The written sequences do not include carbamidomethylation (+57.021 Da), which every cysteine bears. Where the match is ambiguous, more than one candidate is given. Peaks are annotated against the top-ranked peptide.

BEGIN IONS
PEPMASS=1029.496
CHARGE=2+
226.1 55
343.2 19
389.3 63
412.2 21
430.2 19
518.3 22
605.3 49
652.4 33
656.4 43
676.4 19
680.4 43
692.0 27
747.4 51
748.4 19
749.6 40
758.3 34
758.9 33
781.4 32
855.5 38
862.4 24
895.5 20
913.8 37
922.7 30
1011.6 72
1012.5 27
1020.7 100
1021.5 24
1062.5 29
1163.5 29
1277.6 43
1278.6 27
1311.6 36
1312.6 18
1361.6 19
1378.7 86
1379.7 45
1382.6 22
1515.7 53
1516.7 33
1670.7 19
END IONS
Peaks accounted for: {"226.1": "y2", "389.3": "y3", "518.3": "y4", "605.3": "y5", "676.4": "y6", "747.4": "y7", "862.4": "y8", "1062.5": "y10", "1163.5": "y11", "1277.6": "y12", "1378.7": "y13", "1515.7": "y14", "758.3": "y14^2+", "922.7": "y17^2+", "343.2": "b3", "430.2": "b4", "680.4": "b6", "781.4": "b7", "895.5": "b8", "1311.6": "b12", "656.4": "b12^2+", "1382.6": "b13", "692.0": "b13^2+", "1361.6": "y13-NH3", "412.2": "b4-H2O", "1020.7": "prec-H2O^2+", "748.4": "y7 13C", "1278.6": "y12 13C", "1312.6": "b12 13C", "1379.7": "y13 13C", "1516.7": "y14 13C"}
Putative IDs:
1) VDQSLHTNTSLDAASEYAK(+8) - 99%
PTMs: a heavy SILAC label on K19
Molecular formula: C80[13C]6H136N22[15N]2O34
Monoisotopic mass: 2056.9793 Da
Intensity explained: 78%
Cleavages seen: 15 of 18
Residues the ladder does not order: V1-D2, S10-L11, A18-K19

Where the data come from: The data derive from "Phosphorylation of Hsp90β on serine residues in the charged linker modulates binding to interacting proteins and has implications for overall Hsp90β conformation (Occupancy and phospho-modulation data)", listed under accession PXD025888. The sample was sourced from Homo sapiens. Instrument for these spectra: Orbitrap Fusion. The fragment scans are low resolution (about ±0.5 m/z).